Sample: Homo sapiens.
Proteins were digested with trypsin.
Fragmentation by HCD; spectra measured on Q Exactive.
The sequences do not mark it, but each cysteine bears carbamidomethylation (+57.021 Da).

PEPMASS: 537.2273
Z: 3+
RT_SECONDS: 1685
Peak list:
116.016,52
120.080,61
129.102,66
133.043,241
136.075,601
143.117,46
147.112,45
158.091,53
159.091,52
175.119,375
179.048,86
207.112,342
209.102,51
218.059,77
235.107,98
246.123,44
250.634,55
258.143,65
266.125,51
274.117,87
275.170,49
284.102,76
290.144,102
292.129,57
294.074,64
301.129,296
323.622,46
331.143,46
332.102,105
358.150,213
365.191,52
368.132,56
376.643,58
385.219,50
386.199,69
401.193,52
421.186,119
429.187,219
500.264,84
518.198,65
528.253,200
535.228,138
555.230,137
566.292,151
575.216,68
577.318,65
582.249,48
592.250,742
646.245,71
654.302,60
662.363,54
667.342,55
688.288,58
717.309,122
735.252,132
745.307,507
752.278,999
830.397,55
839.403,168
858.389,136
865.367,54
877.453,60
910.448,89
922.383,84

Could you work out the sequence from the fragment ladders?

Neutral precursor mass: 1608.660 Da, from m/z 537.2273 at charge 3+.

y ladder as read from the C-terminus, with water plus a proton (19.018) as the base:
y1 175.119: +156.101 = R
y2 290.144: +115.025 = D
y3 421.186: +131.042 = M
y4 535.228: +114.042 = N
y5 592.250: +57.022 = G
y6 752.278: +160.028 = C(+57.02)
y7 865.367: +113.089 = L/I
y8 922.383: +57.016 = G
Last y ion to MH+: 687.28 = a stretch of undetermined residues

b series, N-terminal end first, starting from the mass of a proton (1.007):
b2 301.129: +300.122 = a gap that could be H + Y, or N + W
b3 358.150: +57.021 = G
b4 429.187: +71.037 = A
b5 528.253: +99.066 = V
b6 688.288: +160.035 = C(+57.02)
b7 745.307: +57.019 = G
b8 858.389: +113.082 = L/I

Result: <gap 300.122>GAVCGLCGNMDR, incomplete where a mass is shown. Each L may be isoleucine.

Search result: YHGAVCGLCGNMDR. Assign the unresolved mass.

Gap 300.122 -> YH (300.122)
Total: 1608.660 Da calculated, 1608.660 Da from the precursor.

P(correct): 99%
Fragment annotation: 175.119 y1 | 290.144 y2 | 421.186 y3 | 535.228 y4 | 592.250 y5 | 752.278 y6 | 376.643 y6^2+ | 865.367 y7 | 922.383 y8 | 301.129 b2 | 358.150 b3 | 429.187 b4 | 528.253 b5 | 688.288 b6 | 745.307 b7 | 858.389 b8 | 158.091 y1-NH3 | 518.198 y4-NH3 | 735.252 y6-NH3 | 368.132 y6-NH3^2+ | 401.193 a4 | 500.264 a5 | 717.309 a7 | 830.397 a8 | 218.059 internal CG | 266.125 internal HGA | 331.143 internal AVC | 332.102 internal CGN | 365.191 internal HGAV | 133.043 immonium C(cam) | 136.075 immonium Y